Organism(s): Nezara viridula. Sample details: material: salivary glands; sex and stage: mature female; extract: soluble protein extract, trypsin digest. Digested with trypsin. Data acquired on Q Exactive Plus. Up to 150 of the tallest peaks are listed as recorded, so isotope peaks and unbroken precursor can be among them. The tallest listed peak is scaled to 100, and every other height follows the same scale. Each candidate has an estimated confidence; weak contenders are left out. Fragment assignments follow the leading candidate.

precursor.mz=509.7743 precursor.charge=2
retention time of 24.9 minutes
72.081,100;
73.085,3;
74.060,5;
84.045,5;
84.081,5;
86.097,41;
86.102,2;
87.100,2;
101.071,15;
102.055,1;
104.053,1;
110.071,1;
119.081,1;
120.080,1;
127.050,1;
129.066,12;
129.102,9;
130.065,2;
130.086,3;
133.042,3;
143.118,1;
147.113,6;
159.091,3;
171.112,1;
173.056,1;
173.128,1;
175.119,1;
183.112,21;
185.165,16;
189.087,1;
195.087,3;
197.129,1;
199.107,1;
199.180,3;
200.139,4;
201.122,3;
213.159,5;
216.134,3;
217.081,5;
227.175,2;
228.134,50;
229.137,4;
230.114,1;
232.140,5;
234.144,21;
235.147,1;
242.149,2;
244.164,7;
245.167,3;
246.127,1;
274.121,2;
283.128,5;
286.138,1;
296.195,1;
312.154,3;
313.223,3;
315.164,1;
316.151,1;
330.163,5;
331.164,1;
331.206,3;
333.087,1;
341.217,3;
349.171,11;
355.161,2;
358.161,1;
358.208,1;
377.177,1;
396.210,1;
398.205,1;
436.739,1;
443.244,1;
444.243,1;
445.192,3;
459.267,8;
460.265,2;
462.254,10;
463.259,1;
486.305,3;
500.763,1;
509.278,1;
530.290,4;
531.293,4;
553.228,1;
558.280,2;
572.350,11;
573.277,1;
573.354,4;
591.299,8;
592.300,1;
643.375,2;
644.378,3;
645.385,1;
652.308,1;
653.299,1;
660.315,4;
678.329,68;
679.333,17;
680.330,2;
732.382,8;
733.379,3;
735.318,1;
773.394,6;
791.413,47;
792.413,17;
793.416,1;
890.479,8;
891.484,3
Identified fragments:
ion	m/z
y1 +K	147.113
y2 +S	234.144
y3 +D	349.171
y4 +L	462.254
y5 +E	591.299
y6 +S	678.329
y7 +L	791.413
y7^2	396.210
y8 +V	890.479
b2 +GA	129.066
b3 +V	228.134
b4 +L	341.217
y1-18	129.102
y1-17	130.086
y2-18	216.134
y4-18	444.243
y6-18	660.315
y8-18^2	436.739
a2	101.071
a3	200.139
a4	313.223
precursor-18^2	500.763
internal AV-28	143.118
internal AV	171.112
internal LS-28	173.128
internal LS-18	183.112
internal VL-28	185.165
internal SE-28	189.087
internal LS	201.122
internal VL	213.159
internal SE	217.081
internal LSE-18	312.154
internal LDS	316.151
internal LSE	330.163
internal ELD	358.161
internal SELD	445.192
immonium V	72.081
immonium E-18	84.045
immonium K-17	84.081
immonium L/I	86.097
immonium E	102.055
immonium V 13C	73.085
immonium L/I 13C	87.100
b3 13C	229.137
y2 13C	235.147
internal LSE 13C	331.164
y4 13C	463.259
y5 13C	592.300
y6 13C	679.333
y6 13C2	680.330
y7 13C	792.413
y7 13C2	793.416
y8 13C	891.484
First choice: GAVLSELDSK
P(correct): 99%
Also possible: none
Molecular formula: C43H75N11O17
Monoisotopic mass: 1017.5342 Da
Share of listed intensity explained: 80%
Cleavages seen: 8 of 9
Organism: Nezara viridula
Observed mass: 1017.534 Da
Likely also present: GDLC(cam)IQVGR/2 at m/z 509.26, with b2 173.056, y1 175.119, y2 232.140, b3 286.138, y3 331.206, y4 459.267, y5 572.350, y6 732.382